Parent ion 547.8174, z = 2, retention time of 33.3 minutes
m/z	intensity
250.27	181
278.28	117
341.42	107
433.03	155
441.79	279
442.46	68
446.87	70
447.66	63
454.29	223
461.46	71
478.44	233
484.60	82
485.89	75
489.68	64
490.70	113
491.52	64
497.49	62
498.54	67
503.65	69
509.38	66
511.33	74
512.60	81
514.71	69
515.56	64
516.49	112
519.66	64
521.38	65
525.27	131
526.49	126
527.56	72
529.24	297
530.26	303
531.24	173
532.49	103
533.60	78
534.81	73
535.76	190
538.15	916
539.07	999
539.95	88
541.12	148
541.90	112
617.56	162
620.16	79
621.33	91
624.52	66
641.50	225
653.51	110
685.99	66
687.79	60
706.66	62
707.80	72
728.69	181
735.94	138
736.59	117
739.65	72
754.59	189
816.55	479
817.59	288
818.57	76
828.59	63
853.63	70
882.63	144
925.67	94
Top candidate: VLQLYPNNK(+6)
Match confidence: 0.99
Competing matches: none found
Matched intensity: 29%; Backbone bonds with an ion: 6 of 8; From protein: Peptidyl-prolyl cis-trans isomerase FKBP4 (FKBP4, Q02790); Residues: 379-387
Annotation:
ion	m/z
y2-NH3	250.27
b3	341.42
y4-NH3	461.46
y4	478.44
y8++	498.54
prec-H2O++	539.07
b5	617.56
y5-NH3	624.52
y5	641.50
y6-H2O	736.59
y6	754.59
b7	828.59
y7	882.63
b8-NH3	925.67

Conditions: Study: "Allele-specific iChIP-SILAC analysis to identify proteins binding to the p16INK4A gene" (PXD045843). Taxon: Homo sapiens. Experimental condition: strain: HCT116; material: cells; treatment: anti-FLAG immunoprecipitation (iChIP of p16INK4A locus). Proteins were digested with trypsin. MS2 spectra: CID, acquired on LTQ Orbitrap Velos. The fragment scans are low resolution (about ±0.5 m/z).